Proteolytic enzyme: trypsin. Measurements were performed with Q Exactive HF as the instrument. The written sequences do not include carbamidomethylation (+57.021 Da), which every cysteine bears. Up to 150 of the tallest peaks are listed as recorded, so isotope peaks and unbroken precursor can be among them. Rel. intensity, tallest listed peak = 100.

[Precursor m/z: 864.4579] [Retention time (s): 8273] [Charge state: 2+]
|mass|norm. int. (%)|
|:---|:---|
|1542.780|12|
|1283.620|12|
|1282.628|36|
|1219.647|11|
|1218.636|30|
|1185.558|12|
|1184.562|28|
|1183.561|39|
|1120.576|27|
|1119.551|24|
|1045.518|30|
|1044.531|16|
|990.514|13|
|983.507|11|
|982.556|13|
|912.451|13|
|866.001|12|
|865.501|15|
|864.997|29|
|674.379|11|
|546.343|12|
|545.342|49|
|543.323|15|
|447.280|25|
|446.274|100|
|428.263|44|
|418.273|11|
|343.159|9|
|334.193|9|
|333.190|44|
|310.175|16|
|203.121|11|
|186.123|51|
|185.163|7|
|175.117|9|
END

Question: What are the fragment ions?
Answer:
310.175  y2
912.451  y7
1183.561  y10
1282.628  y11
333.190  b3
446.274  b4
545.342  b5
674.379  b6
1045.518  b10
1218.636  y11-CH4SO
428.263  b4-H2O
186.123  int(GK)
343.159  int(DNL)
334.193  b3+i
447.280  b4+i
546.343  b5+i
1184.562  y10+i
1185.558  y10+2i
1219.647  y11-CH4SO+i
1283.620  y11+i

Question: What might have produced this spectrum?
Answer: FGKLVEAADNLM(ox)IYK, very high, 99%